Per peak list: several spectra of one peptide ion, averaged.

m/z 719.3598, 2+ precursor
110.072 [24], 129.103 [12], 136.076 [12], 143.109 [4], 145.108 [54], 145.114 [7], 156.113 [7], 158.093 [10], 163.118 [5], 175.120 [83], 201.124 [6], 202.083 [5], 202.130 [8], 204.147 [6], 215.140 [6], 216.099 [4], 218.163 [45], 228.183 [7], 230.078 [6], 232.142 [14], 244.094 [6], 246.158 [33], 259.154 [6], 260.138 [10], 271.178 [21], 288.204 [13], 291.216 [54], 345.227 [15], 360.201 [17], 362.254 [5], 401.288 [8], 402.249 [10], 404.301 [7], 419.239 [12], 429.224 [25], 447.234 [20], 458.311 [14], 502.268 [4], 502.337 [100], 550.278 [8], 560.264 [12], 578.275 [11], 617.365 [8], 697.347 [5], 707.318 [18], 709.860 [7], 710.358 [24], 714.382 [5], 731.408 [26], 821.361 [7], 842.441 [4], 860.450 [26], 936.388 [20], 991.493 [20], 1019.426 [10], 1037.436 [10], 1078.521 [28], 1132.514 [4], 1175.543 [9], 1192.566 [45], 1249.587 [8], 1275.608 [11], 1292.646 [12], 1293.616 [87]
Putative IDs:
  [iTRAQ4plex]-TNSMENDTIIR, 0.99
Calculated monoisotopic mass: 1436.7051 Da
Fragment ions: cleaved tag (145.108) | y1-NH3 (158.093) | y1 (175.120) | int. NS (202.083) | int. TI (215.140) | int. EN-CO (216.099) | a1 (218.163) | int. ND (230.078) | int. EN (244.094) | b1 (246.158) | y2-NH3 (271.178) | y2 (288.204) | b2 (360.201) | y3 (401.288) | a3 (419.239) | b3-H2O (429.224) | b3 (447.234) | y4 (502.337) | a4 (550.278) | b4-H2O (560.264) | b4 (578.275) | y5 (617.365) | b5 (707.318) | prec-H2O^2 (710.358) | y6-NH3 (714.382) | y6 (731.408) | b6 (821.361) | y7-H2O (842.441) | y7 (860.450) | b7 (936.388) | y8 (991.493) | b8-H2O (1019.426) | b8 (1037.436) | y9 (1078.521) | b9-H2O (1132.514) | y10-NH3 (1175.543) | y10 (1192.566)

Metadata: The sample derives from Plasmodium falciparum. Frag. method: HCD.